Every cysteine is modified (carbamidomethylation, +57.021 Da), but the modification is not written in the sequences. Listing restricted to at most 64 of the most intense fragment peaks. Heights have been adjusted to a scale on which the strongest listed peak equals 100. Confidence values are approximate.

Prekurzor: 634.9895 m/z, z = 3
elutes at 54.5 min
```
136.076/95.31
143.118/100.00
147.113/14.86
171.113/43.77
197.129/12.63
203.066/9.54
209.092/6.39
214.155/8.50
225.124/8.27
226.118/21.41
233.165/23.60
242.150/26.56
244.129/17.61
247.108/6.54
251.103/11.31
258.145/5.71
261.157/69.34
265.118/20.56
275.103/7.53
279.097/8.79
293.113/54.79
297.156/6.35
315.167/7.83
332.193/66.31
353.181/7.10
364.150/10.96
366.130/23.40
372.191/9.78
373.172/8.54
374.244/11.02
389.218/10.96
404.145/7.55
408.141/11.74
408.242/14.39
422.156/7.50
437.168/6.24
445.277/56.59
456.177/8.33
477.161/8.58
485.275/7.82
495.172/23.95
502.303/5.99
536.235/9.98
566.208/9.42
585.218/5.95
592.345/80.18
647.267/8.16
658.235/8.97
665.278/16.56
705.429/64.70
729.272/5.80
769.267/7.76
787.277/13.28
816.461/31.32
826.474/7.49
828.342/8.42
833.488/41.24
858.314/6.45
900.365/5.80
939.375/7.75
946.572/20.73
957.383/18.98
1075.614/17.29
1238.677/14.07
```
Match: AVSDYEYEIQLFLANK, probability 0.99
Formula: C88H131N19O28 | Theoretical neutral mass: 1901.9411 Da | Cleavages seen: 14 of 15 | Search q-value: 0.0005 | Taxon: Coprothermobacter proteolyticus | Precursor neutral mass: 1901.947 Da | Order not shown by the fragments: A1-V2
Labelled peaks:
  147.113 y1 +K
  261.157 y2 +N
  332.193 y3 +A
  445.277 y4 +L
  592.345 y5 +F
  705.429 y6 +L
  833.488 y7 +Q
  946.572 y8 +I
  1075.614 y9 +E
  1238.677 y10 +Y
  171.113 b2 +AV
  258.145 b3 +S
  373.172 b4 +D
  536.235 b5 +Y
  665.278 b6 +E
  828.342 b7 +Y
  957.383 b8 +E
  244.129 y2-NH3
  315.167 y3-NH3
  816.461 y7-NH3
  647.267 b6-H2O
  939.375 b8-H2O
  143.118 a2
  203.066 int SD
  214.155 int IQ-CO
  242.150 int IQ
  251.103 int DY-CO
  265.118 int YE-CO
  275.103 int YE-H2O
  279.097 int DY
  293.113 int YE
  366.130 int SDY
  374.244 int LFL
  389.218 int QLF
  404.145 int EYE-H2O
  408.141 int DYE
  422.156 int EYE
  456.177 int YEY
  495.172 int SDYE
  502.303 int IQLF
  585.218 int YEYE
  136.076 Imm-Y

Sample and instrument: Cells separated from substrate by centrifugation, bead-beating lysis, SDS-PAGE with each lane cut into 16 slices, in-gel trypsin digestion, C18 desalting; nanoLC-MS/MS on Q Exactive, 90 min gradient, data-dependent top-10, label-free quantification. Recorded for this sample: organism: SEM1b microbial consortium (Ruminiclostridium thermocellum, Coprothermobacter proteolyticus, Methanothermobacter thermautotrophicus and others); material: cells from culture; medium: spruce cellulose medium; time: 13 h. Proteolysis: trypsin. Instrument: Q Exactive (fragmentation by HCD).